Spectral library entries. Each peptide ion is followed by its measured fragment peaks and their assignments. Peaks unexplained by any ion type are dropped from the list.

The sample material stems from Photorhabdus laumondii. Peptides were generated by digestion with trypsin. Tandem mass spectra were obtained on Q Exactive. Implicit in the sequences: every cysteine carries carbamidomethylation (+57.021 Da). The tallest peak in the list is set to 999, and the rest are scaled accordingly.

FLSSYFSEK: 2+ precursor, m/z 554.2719
84.082	49	K-17 immonium
86.097	593	L/I immonium
120.081	999	F immonium
129.103	124	y1-18
130.087	29	y1-17
136.076	62	Y immonium
147.113	74	y1
173.129	35	int LS-28
201.124	50	int LS
233.165	699	a2
258.145	25	y2-18
261.161	144	b2
276.156	40	y2
320.124	63	int SSY-18
338.135	43	int SSY
363.188	142	y3
398.170	19	int SYF
510.257	94	y4
673.320	59	y5
760.353	91	y6
829.374	36	y7-18
847.384	540	y7
960.469	77	y8
Estimated confidence: 0.99

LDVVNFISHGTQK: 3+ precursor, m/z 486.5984
110.072	113	H immonium
120.081	999	F immonium
129.103	231	y1-18
130.087	96	y1-17
147.113	210	y1
171.149	331	int VV-28
187.108	335	int DV-28
199.144	175	int VV
201.124	509	a2
214.118	250	int VN
215.103	346	int DV
229.118	517	b2
234.124	215	int NF-28
261.157	75	int FI
262.120	164	int NF
313.188	140	int VVN
314.167	72	int DVV
328.187	84	b3
361.187	104	int VNF
433.240	203	y4
459.248	126	y8^2
507.755	79	y9-17^2
516.268	289	y9^2
565.803	233	y10^2
570.301	158	y5
571.295	83	y5+i
615.341	95	y11^2
657.336	535	y6
672.847	88	y12^2
770.415	388	y7
771.406	120	y7+i
917.483	271	y8
1031.527	385	y9
Estimated confidence: 0.99

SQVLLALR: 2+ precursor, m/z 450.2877
72.082	49	V immonium
84.045	14	Q-17 immonium
86.097	96	L/I immonium
101.072	12	Q immonium
158.092	15	y1-17
175.119	129	y1
185.129	17	int LA
185.165	30	int VL-28
188.103	59	a2
198.087	29	b2-18
199.072	102	b2-17
213.161	32	int VL
216.098	999	b2
227.176	12	int LL
271.176	30	y2-17
288.203	37	y2
297.155	15	b3-18
298.139	45	b3-17
298.213	13	int LLA
315.167	195	b3
326.244	15	int VLL
342.214	29	y3-17
359.241	157	y3
397.281	13	int VLLA
428.251	15	b4
455.297	14	y4-17
472.325	320	y4
568.384	14	y5-17
585.409	603	y5
684.477	790	y6
795.510	82	y7-17
Estimated confidence: 0.99

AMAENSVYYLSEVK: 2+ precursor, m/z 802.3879
129.102	97	y1-18
130.087	69	y1-17
136.076	68	Y immonium
147.113	175	y1
173.092	119	int AE-28
175.090	852	a2
201.087	315	int AE
203.085	999	b2
244.093	52	int EN
246.181	184	y2
274.122	353	b3
301.151	52	int NSV
315.130	130	int AEN
327.134	48	int YY
332.128	87	int MAE
357.216	56	y3-18
375.170	67	a4
375.223	71	y3
402.162	60	int AENS
403.164	124	b4
462.256	386	y4
575.340	276	y5
592.300	41	y10-18^2
604.244	41	b6
738.406	394	y6
901.467	910	y7
1000.535	338	y8
1087.568	382	y9
1183.602	45	y10-18
1184.585	72	y10-17
1201.610	434	y10
1312.636	54	y11-18
1313.636	80	y11-17
1330.656	225	y11
1384.670	83	y12-17
1401.695	334	y12
Estimated confidence: 0.99

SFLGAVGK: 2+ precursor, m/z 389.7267
60.045	57	a1
72.082	375	V immonium
84.081	32	K-17 immonium
86.097	279	L/I immonium
120.081	281	F immonium
129.103	80	y1-18
130.087	43	y1-17
147.113	131	y1
171.113	19	int LG
186.124	29	y2-18
187.108	14	y2-17
204.135	203	y2
207.113	999	a2
233.165	48	int FL-28
235.108	253	b2
242.150	79	int LGA
261.160	26	int FL
272.678	21	y6^2
285.156	16	int GAVG
303.203	89	y3
341.220	16	int LGAV
374.240	34	y4
431.262	270	y5
544.346	374	y6
Estimated confidence: 0.99